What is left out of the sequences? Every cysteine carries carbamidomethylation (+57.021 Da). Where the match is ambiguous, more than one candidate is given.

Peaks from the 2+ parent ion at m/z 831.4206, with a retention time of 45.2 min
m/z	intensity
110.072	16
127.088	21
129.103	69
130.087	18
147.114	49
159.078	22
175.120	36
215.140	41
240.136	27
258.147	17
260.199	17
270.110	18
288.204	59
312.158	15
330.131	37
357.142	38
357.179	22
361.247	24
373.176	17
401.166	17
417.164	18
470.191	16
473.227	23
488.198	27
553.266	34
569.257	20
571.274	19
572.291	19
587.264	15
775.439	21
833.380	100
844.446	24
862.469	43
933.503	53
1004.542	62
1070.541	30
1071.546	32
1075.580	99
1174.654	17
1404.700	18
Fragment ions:
1075.580,y11
129.103,y1-H2O
1004.542,y10
933.503,y9
147.114,y1
862.469,y8
330.131,internal-VDD
488.198,b5
240.136,b3-H2O
844.446,y8-H2O
357.179,internal-NEL
159.078,b2
775.439,y7
569.257,b6-H2O
130.087,y1-NH3
1404.700,y14
417.164,internal-SVDD
258.147,b3
1174.654,y12
373.176,b4
470.191,b5-H2O
587.264,b6
Peptide: ASVDDVAAASGSNELKK, good
Formula: C68H116N20O28 | Theoretical neutral mass: 1660.8268 Da | Precursor mass error: -0.1 ppm | Share of listed intensity explained: 56% | Source protein: Coatomer subunit beta (SEC26, Q5A6M6) | Residues: 688-704 | Precursor neutral mass: 1660.827 Da

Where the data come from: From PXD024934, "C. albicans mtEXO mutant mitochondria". The specimen is from Candida albicans. Recorded for this sample: material: isolated mitochondria; extract: FASP trypsin digest. Digested with trypsin. The mass spectrometer used was LTQ Orbitrap Elite, with HCD as the fragmentation method.